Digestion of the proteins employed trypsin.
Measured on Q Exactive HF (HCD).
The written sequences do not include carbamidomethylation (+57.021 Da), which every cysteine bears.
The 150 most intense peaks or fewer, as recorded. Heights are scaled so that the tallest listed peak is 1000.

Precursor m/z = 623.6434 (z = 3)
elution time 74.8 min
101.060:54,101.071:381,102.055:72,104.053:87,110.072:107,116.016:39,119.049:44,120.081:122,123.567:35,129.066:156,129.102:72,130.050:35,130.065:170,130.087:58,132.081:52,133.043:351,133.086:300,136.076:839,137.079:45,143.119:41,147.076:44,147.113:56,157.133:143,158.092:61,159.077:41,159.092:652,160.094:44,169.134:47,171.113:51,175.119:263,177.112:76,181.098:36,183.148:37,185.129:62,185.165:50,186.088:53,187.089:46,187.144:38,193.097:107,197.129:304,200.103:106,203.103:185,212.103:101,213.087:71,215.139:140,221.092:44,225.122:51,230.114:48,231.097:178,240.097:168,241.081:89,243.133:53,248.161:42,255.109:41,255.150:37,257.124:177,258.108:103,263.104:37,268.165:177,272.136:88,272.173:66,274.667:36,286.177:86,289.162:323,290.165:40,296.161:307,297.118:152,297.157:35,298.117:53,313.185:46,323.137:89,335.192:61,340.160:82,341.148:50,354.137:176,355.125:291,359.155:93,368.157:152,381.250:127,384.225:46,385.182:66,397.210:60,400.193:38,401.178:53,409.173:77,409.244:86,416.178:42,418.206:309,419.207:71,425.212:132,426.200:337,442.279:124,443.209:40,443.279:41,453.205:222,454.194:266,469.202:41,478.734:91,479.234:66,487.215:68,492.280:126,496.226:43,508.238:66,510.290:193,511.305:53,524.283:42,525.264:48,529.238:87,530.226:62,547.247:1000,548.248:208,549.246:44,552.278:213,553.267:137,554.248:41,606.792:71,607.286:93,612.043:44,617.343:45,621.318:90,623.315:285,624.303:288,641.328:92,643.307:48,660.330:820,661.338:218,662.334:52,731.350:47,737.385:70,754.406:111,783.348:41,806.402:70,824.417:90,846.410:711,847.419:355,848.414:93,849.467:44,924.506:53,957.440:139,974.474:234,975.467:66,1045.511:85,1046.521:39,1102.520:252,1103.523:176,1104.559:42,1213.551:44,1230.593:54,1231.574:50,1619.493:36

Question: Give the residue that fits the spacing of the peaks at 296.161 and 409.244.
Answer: A residue mass of 113.084, that of leucine or isoleucine (L/I), matches the observed gap of 113.083.

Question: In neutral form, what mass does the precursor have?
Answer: 1867.908 Da, i.e. (m/z − 1.00728) × 3.

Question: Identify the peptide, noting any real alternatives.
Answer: (pyro)-QIALTEQGAQWLEENR (confidence 0.99)

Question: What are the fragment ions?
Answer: 101.071 = imm Q, 102.055 = imm E, 129.066 = int GA, 157.133 = int IA-CO, 158.092 = y1-NH3, 159.092 = imm W, 160.094 = imm W+i, 175.119 = y1, 185.129 = int IA, 186.088 = int QG, 187.144 = int LT-CO, 197.129 = a2, 200.103 = int AQ, 203.103 = int TE-CO, 213.087 = int TE-H2O, 215.139 = int LT, 225.122 = b2, 230.114 = int EQ-CO, 231.097 = int TE, 240.097 = int EQ-H2O, 243.133 = int LE, 257.124 = int QGA, 258.108 = int EQ, 268.165 = a3, 272.136 = y2-NH3, 286.177 = int ALT, 289.162 = y2, 290.165 = y2+i, 296.161 = b3, 341.148 = int TEQ-H2O, 359.155 = int TEQ, 381.250 = a4, 385.182 = int QGAQ, 400.193 = y3-H2O, 401.178 = y3-NH3, 409.244 = b4, 416.178 = int TEQG, 418.206 = y3, 419.207 = y3+i, 478.734 = y7-H2O^2, 479.234 = y7-H2O^2+i, 492.280 = b5-H2O, 510.290 = b5, 529.238 = y4-H2O, 530.226 = y4-NH3, 547.247 = y4, 548.248 = y4+i, 549.246 = y4+2i, 606.792 = y10-H2O^2, 607.286 = y10-NH3^2, 621.318 = b6-H2O, 643.307 = y5-NH3, 660.330 = y5, 661.338 = y5+i, 806.402 = b8-H2O, 824.417 = b8, 846.410 = y6, 847.419 = y6+i, 957.440 = y7-NH3, 974.474 = y7, 1045.511 = y8, 1046.521 = y8+i, 1102.520 = y9, 1103.523 = y9+i, 1213.551 = y10-NH3, 1230.593 = y10

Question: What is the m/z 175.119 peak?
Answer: The ion y1 gives the peak at m/z 175.119; it corresponds to the last residue (R), charge 1+.

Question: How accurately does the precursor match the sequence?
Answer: Theoretical m/z = 623.6428, thus error = +1.0 ppm.

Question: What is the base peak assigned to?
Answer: The peak at m/z 547.247 is the ion y4, which here means the last 4 residues (EENR), charge 1+.